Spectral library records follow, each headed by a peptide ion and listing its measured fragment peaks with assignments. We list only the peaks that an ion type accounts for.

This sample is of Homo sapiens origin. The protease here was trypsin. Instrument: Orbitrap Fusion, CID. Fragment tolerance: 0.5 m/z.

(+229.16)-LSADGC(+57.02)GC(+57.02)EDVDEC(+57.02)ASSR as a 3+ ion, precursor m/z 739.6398
262.16 110 y2
343.31 148 b1
349.20 273 y3
420.27 167 y4
462.18 169 y8^2
501.25 137 b3
580.17 336 y5
616.30 212 b4
648.09 729 b10^2
673.39 161 b5
688.42 123 b11-H2O^2
692.73 123 y12^2
697.17 312 b11^2
819.76 205 b13^2
824.13 999 y7
825.32 625 y7 isotope
833.12 343 b6
834.25 184 b6 isotope
923.13 124 y8
935.03 326 b15^2
978.33 253 b16^2
1294.25 200 b10
1295.30 143 b10 isotope
1393.46 147 b11
1394.41 132 b11 isotope
Confidence in the match: 99%

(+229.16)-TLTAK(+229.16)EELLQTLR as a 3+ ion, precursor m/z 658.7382
551.98 324 b6^2
616.61 761 b4 or b7^2
630.42 270 y5
715.84 567 y10^2
729.64 999 b9^2
766.07 438 y11^2
793.70 747 b10^2
844.21 382 b11^2
Confidence in the match: 99%

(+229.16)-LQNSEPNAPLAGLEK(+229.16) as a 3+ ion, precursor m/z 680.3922
376.30 544 y1
377.25 167 y1 isotope
479.12 478 y7^2
505.31 869 y2
542.61 552 b8^2
590.76 374 b9^2
618.31 317 y3
620.17 631 y10^2
657.33 180 y4-H2O
675.52 305 y4 or y11-H2O^2
711.66 999 b12^2
746.35 126 y5
768.28 819 b13^2
801.22 396 b5
Confidence in the match: 99%

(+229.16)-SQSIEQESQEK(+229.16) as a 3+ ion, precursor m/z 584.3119
376.32 816 y1
377.28 128 y1 isotope
387.76 147 b5^2
425.39 54 y5^2
451.84 136 b6^2
488.35 54 y2-NH3
489.37 115 y6^2
504.21 59 a3
505.35 807 y2
506.36 130 y2 isotope
516.36 892 b7^2
532.20 82 b3
553.84 137 y7^2
559.93 511 b8^2
578.28 133 prec-H2O^3
623.96 163 b9^2
633.31 204 y3
634.34 52 y3 isotope
645.29 333 b4
646.31 79 b4 isotope
679.33 68 b10-H2O^2
688.50 999 b10^2
703.26 119 y4-NH3
704.29 52 y4-NH3 isotope
720.30 221 y4
721.29 50 y4 isotope
774.25 274 b5
902.36 172 b6
Confidence in the match: 99%